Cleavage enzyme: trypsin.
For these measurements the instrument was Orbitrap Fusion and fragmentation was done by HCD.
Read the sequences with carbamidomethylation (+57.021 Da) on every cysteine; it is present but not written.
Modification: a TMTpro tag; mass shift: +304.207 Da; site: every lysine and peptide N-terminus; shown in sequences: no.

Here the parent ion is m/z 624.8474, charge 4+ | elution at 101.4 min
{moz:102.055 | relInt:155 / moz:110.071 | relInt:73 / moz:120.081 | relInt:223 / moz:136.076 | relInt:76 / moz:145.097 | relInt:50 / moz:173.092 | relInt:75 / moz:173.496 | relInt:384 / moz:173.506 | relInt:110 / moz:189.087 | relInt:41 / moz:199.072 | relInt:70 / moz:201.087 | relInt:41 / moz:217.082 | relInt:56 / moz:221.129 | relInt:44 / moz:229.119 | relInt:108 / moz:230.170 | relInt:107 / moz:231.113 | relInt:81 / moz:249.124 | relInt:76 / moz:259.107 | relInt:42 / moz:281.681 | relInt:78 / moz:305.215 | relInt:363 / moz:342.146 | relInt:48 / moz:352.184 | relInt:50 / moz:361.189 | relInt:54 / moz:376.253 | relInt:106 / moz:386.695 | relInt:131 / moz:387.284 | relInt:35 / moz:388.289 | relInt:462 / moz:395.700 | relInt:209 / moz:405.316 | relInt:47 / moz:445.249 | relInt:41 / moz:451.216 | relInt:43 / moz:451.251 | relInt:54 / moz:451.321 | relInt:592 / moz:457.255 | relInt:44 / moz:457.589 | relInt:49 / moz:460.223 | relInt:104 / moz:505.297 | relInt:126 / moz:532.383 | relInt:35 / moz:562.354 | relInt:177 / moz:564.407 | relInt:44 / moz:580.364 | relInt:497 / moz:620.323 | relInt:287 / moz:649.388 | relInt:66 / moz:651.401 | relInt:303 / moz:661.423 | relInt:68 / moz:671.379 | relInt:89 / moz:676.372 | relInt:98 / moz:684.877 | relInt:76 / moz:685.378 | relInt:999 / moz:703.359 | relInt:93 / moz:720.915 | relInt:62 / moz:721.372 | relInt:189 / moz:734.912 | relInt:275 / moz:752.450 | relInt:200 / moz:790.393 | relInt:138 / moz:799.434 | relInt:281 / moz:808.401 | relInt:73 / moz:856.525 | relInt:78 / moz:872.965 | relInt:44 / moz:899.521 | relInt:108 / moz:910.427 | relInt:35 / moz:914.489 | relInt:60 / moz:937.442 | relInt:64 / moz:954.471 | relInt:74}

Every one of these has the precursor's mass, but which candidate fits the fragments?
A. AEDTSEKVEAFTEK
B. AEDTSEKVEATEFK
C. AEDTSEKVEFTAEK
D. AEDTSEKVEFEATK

The answer is C, AEDTSEKVEFTAEK.

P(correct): 0.99
Annotation: 102.055 -> imm E, 120.081 -> imm F, 145.097 -> int. TA-CO, 173.092 -> int. TA, 189.087 -> int. TS, 199.072 -> int. DT-H2O, 201.087 -> int. AE, 217.082 -> int. DT, 221.129 -> int. FT-CO, 229.119 -> int. VE, 231.113 -> int. FT-H2O, 249.124 -> int. FT, 281.681 -> y2-H2O^2, 305.215 -> tag ion, 376.253 -> b1, 451.321 -> y1, 505.297 -> b2, 562.354 -> y2-H2O, 580.364 -> y2, 620.323 -> b3, 649.388 -> int. SEK, 651.401 -> y3, 661.423 -> int. EKV, 676.372 -> b7-H2O^2, 685.378 -> b7^2, 703.359 -> b4-H2O, 721.372 -> b4, 734.912 -> b8^2, 752.450 -> y4, 790.393 -> b5-H2O, 799.434 -> b9^2, 808.401 -> b5, 872.965 -> b10^2, 899.521 -> y5, 914.489 -> b11-H2O^2, 937.442 -> b6